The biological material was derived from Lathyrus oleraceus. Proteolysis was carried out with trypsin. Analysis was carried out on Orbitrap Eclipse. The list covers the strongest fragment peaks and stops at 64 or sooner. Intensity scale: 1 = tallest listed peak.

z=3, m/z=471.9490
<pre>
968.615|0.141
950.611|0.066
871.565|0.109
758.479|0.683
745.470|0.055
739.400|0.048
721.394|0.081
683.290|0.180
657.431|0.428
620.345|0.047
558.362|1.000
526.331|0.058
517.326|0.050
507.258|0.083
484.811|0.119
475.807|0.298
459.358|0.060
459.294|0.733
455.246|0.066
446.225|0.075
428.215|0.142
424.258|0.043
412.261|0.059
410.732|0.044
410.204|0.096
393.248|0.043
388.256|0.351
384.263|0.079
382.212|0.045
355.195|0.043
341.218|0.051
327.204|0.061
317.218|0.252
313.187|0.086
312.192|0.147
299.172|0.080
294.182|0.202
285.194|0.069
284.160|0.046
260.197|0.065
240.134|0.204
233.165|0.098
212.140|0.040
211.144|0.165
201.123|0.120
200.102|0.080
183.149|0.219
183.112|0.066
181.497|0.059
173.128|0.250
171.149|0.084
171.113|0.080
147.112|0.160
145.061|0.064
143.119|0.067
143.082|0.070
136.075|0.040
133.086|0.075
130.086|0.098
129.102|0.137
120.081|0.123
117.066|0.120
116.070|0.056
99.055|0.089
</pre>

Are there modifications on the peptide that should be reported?
No, none.

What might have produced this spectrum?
{"GSLSTPLTVVAAGLK": "99%"}

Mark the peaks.
mz,ion
117.066,a2+
129.102,y1-H2O+
130.086,y1-NH3+
143.082,internal AA
143.119,internal VA-CO
145.061,b2+
147.112,y1+
171.113,internal VA
173.128,internal SL-CO
183.112,internal SL-H2O
183.149,internal PL-CO
200.102,internal AAG
201.123,internal SL
211.144,internal PL
240.134,b3-H2O+
260.197,y2+
294.182,internal TPL-H2O
299.172,internal VAAG
312.192,internal TPL
313.187,internal AAGL
317.218,y3+
341.218,internal VVAA
388.256,y4+
428.215,b5-H2O+
446.225,b5+
459.294,y5+
475.807,y10-H2O++
484.811,y10++
526.331,y11-H2O++
558.362,y6+
657.431,y7+
739.400,b8-H2O+
758.479,y8+
871.565,y9+
950.611,y10-H2O+
968.615,y10+